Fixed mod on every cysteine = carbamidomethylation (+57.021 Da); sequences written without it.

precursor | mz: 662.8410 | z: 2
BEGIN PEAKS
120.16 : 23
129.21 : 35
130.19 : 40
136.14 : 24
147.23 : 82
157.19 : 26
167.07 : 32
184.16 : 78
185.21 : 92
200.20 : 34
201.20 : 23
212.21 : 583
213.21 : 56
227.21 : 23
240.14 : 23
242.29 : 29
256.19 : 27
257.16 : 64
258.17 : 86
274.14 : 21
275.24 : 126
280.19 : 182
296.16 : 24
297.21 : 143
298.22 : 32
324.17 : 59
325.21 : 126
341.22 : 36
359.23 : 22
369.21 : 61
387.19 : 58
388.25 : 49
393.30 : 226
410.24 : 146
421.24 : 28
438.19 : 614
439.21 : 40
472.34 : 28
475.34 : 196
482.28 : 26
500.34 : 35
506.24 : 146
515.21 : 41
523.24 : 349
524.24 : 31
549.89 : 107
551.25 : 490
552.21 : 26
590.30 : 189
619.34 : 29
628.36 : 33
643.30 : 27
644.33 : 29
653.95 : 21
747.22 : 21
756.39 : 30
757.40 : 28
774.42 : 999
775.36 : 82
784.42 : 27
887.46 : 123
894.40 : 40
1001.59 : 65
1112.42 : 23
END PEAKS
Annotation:
129.21: y1-H2O
130.19: y1-NH3
147.23: y1
227.21: b2
257.16: y2-H2O
258.17: y2-NH3
275.24: y2
296.16: a3
324.17: b3
410.24: a4
421.24: b4-NH3
438.19: b4
439.21: b4 13C
475.34: y4
523.24: a5
549.89: y10²⁺
551.25: b5
552.21: b5 13C
590.30: y5
643.30: y6-H2O
644.33: y6-NH3
653.95: parent-H2O²⁺
756.39: y7-H2O
774.42: y7
775.36: y7 13C
887.46: y8
1001.59: y9
Peptide: [Gln->pyro-Glu]-QDPNIIADSLQK (99%)
Mods: cyclisation to pyroglutamate on the N-terminus
Molecular formula: C57H93N15O21
Explained intensity: 62%
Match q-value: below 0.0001
Source protein: Uncharacterized protein (SPN3US_0039, G5DED2)
Location: 193-204
Organism: Salmonella phage
Observed mass: 1323.667 Da
Order not fixed by the main ion series: Q1-D2, I6-A7, S9-L10

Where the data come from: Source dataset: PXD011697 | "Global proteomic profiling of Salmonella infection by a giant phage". Sample from Salmonella phage SPN3US. Cleaved with trypsin. Measurements were performed with Orbitrap Fusion Lumos as the instrument. Expect fragment mass errors of up to 0.5 m/z.